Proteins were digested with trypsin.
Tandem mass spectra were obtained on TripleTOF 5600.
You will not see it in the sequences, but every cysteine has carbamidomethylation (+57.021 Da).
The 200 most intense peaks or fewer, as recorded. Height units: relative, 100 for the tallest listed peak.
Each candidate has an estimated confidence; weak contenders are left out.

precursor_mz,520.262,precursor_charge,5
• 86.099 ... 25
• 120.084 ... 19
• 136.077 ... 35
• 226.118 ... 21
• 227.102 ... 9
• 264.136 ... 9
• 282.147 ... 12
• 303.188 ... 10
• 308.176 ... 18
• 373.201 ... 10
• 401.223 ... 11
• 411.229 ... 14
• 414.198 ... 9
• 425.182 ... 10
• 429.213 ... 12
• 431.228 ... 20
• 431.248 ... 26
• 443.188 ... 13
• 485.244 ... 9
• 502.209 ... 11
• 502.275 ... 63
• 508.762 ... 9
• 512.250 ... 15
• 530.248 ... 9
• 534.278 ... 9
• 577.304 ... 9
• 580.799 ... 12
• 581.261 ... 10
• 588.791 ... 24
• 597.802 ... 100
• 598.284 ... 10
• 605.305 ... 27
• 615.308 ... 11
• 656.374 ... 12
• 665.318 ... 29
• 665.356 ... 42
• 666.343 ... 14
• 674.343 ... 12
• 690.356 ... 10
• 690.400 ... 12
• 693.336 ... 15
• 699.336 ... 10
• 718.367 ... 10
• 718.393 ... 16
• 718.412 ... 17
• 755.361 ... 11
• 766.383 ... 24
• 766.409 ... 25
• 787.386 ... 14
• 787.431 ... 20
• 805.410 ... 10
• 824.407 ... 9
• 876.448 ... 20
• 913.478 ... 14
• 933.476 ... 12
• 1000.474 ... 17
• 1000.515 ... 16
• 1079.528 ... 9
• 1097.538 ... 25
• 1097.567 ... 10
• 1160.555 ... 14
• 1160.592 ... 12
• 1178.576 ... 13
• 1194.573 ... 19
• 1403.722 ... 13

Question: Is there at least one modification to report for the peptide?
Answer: No modification to report.

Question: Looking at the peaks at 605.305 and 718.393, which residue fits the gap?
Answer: Here the gap is 113.088, a match for leucine or isoleucine (L/I) with its residue mass of 113.084.

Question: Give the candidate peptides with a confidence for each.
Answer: LGHPEALSAGTGSPQPPSFTYAQQR
Reliability: 0.99

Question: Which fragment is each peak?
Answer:
immonium Y 136.077
int(PQ) 226.118
int(PE) 227.102
int(PPS) 282.147
b3 308.176
int(PPSF) 429.213
y3 431.228
y4-NH3 485.244
y4 502.275
b11-H2O^2+ 508.762
a6 577.304
b13-H2O^2+ 580.799
y10-H2O^2+ 588.791
y10^2+ 597.802
b6 605.305
b15-H2O^2+ 693.336
b7 718.393
y6 766.383
b8 805.410
y15-NH3^2+ 824.407
b9 876.448
b10 933.476
y8 1000.474
y9-H2O 1079.528
y9 1097.538
b13-H2O 1160.555
b13 1178.576
y10 1194.573

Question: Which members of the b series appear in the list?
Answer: b3, b6, b7, b8, b9, b10 and b13.

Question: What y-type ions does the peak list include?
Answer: y3, y4, y6, y8, y9 and y10.

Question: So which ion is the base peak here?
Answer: The peak at m/z 597.802 is y10^2+: the last 10 residues (PPSFTYAQQR), charge 2+.

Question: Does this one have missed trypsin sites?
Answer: Zero missed sites.